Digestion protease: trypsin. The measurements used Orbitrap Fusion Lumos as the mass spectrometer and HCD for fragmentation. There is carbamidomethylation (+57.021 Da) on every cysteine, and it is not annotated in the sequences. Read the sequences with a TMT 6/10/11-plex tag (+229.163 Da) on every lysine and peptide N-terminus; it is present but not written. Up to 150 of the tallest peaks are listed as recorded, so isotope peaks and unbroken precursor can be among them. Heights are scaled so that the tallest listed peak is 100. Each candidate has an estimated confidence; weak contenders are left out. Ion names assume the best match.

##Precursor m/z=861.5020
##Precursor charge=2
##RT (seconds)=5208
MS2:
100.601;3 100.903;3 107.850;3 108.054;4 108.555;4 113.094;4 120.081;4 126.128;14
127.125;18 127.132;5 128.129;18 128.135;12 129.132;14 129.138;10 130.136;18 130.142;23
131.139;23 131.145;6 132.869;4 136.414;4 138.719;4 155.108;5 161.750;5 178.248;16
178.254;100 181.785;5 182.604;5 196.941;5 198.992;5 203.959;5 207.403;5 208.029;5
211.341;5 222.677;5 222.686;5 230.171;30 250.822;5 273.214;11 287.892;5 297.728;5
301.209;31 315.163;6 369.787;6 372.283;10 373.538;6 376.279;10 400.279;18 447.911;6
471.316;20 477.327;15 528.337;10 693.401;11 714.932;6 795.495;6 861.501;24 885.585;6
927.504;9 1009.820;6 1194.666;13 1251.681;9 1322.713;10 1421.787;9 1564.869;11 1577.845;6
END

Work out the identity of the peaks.
376.279: y1+ +K, 477.327: y2+ +T, 693.401: y4+ +SE, 927.504: y6+ +SF, 1194.666: y9+ +PGL, 1251.681: y10+ +G, 1322.713: y11+ +A, 1421.787: y12+ +V, 301.209: b1+ +A, 400.279: b2+ +V, 471.316: b3+ +A, 528.337: b4+ +G, 795.495: b7+ +PGL, 273.214: a1+, 372.283: a2+, 861.501: precursor++, 120.081: F immonium, 230.171: whole tag, 126.128: reporter, 127.125: reporter, 127.132: reporter, 128.129: reporter, 128.135: reporter, 129.132: reporter, 129.138: reporter, 130.136: reporter, 130.142: reporter, 131.139: reporter, 131.145: reporter

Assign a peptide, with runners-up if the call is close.
AVAGPGLSFSETK, 99%